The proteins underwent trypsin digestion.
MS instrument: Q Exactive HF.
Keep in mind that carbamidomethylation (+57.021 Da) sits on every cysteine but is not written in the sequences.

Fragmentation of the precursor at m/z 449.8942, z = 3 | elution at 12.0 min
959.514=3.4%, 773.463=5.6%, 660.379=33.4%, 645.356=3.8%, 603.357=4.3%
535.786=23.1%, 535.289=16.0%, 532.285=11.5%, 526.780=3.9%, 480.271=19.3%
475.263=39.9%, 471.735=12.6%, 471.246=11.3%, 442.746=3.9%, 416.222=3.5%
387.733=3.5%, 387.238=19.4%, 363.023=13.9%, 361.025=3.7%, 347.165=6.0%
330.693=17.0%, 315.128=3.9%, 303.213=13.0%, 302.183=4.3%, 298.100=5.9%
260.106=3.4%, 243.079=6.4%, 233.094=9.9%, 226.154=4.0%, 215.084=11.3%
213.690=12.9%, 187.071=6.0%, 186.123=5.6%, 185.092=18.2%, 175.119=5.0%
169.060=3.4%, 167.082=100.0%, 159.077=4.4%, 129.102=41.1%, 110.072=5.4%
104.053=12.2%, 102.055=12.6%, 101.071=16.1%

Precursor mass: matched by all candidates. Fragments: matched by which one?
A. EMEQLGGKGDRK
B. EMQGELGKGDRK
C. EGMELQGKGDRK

Answer: B
Matched b and y ions per candidate: 6 for A, 9 for B and 7 for C.

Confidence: 0.99
Marked peaks: 129.102 y1-18, 475.263 y4, 660.379 y6, 535.786 y10-17(2+), 387.238 y7(2+), 480.271 y9(2+), 330.693 y6(2+), 101.071 Imm-Q, 535.289 y10-18(2+), 303.213 y2, 102.055 a1, 104.053 Imm-M, 233.094 a2, 243.079 b2-18, 187.071 internal GE, 186.123 internal GK, 773.463 y7, 159.077 internal GE-28, 302.183 y5(2+), 603.357 y5, 315.128 internal QGE, 442.746 y8-18(2+), 169.060 internal GE-18, 260.106 internal MQ